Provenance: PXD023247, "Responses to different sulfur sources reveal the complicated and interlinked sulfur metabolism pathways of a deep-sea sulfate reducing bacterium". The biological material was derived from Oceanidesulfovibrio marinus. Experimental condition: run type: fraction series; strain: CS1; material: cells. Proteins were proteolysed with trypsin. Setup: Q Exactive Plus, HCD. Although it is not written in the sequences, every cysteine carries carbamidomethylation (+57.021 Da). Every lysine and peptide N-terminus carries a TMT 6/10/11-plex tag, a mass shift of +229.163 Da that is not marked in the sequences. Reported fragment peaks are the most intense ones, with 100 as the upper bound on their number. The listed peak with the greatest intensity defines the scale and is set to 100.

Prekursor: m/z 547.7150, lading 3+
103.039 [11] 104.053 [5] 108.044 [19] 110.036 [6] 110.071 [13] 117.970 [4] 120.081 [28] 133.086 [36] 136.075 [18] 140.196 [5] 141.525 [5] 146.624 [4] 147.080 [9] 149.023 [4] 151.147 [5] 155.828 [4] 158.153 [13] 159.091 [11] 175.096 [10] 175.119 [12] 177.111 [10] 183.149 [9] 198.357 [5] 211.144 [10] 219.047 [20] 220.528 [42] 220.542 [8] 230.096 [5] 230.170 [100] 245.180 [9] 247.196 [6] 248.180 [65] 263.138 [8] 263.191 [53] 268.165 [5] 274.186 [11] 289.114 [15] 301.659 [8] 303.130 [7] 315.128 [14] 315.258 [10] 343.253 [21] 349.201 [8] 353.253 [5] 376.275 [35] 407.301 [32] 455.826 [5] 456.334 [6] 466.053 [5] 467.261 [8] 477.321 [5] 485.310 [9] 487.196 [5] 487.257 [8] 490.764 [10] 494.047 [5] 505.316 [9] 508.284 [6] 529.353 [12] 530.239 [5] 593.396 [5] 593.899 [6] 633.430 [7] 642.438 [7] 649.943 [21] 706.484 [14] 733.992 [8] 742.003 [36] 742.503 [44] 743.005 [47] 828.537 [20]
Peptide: IIKPILEK
Reliability: 0.99
Modified residues: only the fixed ones; Molecular formula: C70[13C]12H144N13[15N]3O17; Error: +1.4 ppm; Matched intensity: 26%; Backbone bonds with an ion: 6 of 7; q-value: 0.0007; From protein: Iron-sulfur cluster carrier protein (DQK91_17290, A0A6P1ZEL3); Protein's organism: Oceanidesulfovibrio marinus; Observed mass: 1640.123 Da; Order taken from the database: none
Fragment assignments:
| m/z | ion |
|---|---|
| 230.170 | cleaved tag |
| 315.258 | a1 |
| 343.253 | b1 |
| 376.275 | y1 |
| 407.301 | b3 2+ |
| 455.826 | b4 2+ |
| 456.334 | b2 |
| 505.316 | y2 |
| 593.396 | y6 2+ |
| 593.899 | y6 2+ isotope |
| 633.430 | b7 2+ |
| 649.943 | y7 2+ |
| 828.537 | y5 |